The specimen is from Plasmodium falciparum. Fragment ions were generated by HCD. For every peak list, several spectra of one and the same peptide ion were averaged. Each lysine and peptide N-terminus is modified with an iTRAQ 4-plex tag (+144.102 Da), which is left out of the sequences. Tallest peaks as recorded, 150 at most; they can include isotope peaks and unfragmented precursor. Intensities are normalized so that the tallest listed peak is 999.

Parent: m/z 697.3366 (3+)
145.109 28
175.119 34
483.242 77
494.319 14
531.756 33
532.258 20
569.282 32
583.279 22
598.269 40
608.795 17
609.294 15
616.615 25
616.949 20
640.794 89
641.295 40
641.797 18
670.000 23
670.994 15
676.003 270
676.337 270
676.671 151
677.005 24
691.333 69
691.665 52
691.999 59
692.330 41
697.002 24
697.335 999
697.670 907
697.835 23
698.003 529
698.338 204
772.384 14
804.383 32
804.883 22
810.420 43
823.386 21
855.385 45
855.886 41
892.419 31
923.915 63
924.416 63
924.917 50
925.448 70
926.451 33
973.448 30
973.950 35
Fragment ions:
145.109,tag ion
175.119,y1
483.242,y4
494.319,b3
531.756,y9++
532.258,y9++ 13C
583.279,b9++
598.269,y5
640.794,b10++
641.295,b10++ 13C
641.797,b10++ 13C2
676.003,prec-CH4SO+++
676.337,prec-CH4SO+++ 13C
676.671,prec-CH4SO+++ 13C2
677.005,prec-CH4SO+++ 13C3
691.333,prec-H2O+++
691.665,prec-H2O+++ 13C
691.999,prec-H2O+++ 13C2
692.330,prec-H2O+++ 13C3
697.335,prec+++
697.670,prec+++ 13C
698.003,prec+++ 13C2
698.338,prec+++ 13C3
804.383,b13++
804.883,b13++ 13C
810.420,y7
823.386,y15-CH4SO++
855.385,y15++
855.886,y15++ 13C
923.915,y16++
924.416,y16++ 13C
924.917,y16++ 13C2
925.448,y8
926.451,y8 13C
Peptide candidates:
1) VHLENM(+15.99)GSHDIVDGNHR	secure
Formula: C83[13C]3H136N29[15N]O29S; Calculated mass: 2088.9881 Da; Explained intensity: 94%; Order taken from the database: E4-S8, I11-V12, G14-H16